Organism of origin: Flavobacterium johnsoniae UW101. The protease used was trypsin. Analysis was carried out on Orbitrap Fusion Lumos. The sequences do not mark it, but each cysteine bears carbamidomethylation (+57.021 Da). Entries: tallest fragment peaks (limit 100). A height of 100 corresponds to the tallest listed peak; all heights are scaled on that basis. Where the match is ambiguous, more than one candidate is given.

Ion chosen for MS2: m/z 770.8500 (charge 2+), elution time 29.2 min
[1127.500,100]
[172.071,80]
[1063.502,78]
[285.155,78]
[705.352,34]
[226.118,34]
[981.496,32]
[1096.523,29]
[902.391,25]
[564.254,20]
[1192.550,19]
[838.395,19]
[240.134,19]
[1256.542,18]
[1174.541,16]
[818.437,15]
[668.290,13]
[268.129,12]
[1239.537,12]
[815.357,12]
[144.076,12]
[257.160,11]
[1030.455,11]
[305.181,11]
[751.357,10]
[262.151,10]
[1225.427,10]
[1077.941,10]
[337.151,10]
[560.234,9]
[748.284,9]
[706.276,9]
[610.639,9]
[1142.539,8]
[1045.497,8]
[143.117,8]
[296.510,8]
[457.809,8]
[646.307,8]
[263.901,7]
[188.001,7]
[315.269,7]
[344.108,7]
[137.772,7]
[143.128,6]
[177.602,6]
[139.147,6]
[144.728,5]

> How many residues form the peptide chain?
14 amino acid residues.

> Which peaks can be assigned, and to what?
  1127.500 y10
  172.071 b2
  1063.502 y10-CH4SO
  285.155 b3
  226.118 internal PQ
  902.391 y8
  564.254 y10++
  1192.550 y11-CH4SO
  838.395 y8-CH4SO
  1256.542 y11
  668.290 y6
  268.129 b3-NH3
  815.357 y7
  144.076 a2
  257.160 a3
  1030.455 y9
  305.181 y3
  751.357 y7-CH4SO

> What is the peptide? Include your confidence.
NGIEPQSFM[Oxidation]SEGTK
Confidence in the match: very strong
Other contenders: none

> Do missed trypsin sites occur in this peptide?
Missed sites: 0.

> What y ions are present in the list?
y3, y6, y7, y8, y9, y10 and y11.